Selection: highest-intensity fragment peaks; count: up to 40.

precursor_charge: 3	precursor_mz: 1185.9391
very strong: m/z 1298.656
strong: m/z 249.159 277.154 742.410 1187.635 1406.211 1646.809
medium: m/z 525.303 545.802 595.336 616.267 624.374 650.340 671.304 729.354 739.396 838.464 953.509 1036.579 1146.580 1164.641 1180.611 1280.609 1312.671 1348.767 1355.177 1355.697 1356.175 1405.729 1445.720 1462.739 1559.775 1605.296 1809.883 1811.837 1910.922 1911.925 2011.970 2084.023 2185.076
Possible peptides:
1. YLAGNNLTIADLLTATTYSNFPFTDVDVSKYK - 0.99
Modifications: none; Molecular formula: C163H247N37O52; Theoretical neutral mass: 3554.7821 Da; Matched intensity: 61%; Bonds covered: 16 of 31; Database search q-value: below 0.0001; Protein: Uncharacterized protein (100114423, A0A7M6UDL5); Position in protein: 147-178; Organism: Nasonia vitripennis; Order not shown by the fragments: Y1-L2, A3-L7, I9-D11, L12-A15, P22-T24, S29-K32
Peak identities: a2 at 249.16, b2 at 277.15, y4 at 525.30, b6-NH3 at 616.27, y5 at 624.37, b7-NH3 at 729.35, y6 at 739.40, y7 at 838.46, y8 at 953.51, b11 at 1146.58, y11 at 1298.66, y24++ at 1355.18, b13-NH3 at 1355.70, y25++ at 1405.73, y12 at 1445.72, y13 at 1559.78, y14 at 1646.81, y15 at 1809.88, y16 at 1910.92, y16 isotope at 1911.93, y17 at 2011.97

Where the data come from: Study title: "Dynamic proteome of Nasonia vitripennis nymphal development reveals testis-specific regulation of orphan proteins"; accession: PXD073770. The sample under study is from Nasonia vitripennis. Enzyme: trypsin. Instrument for these spectra: Q Exactive HF.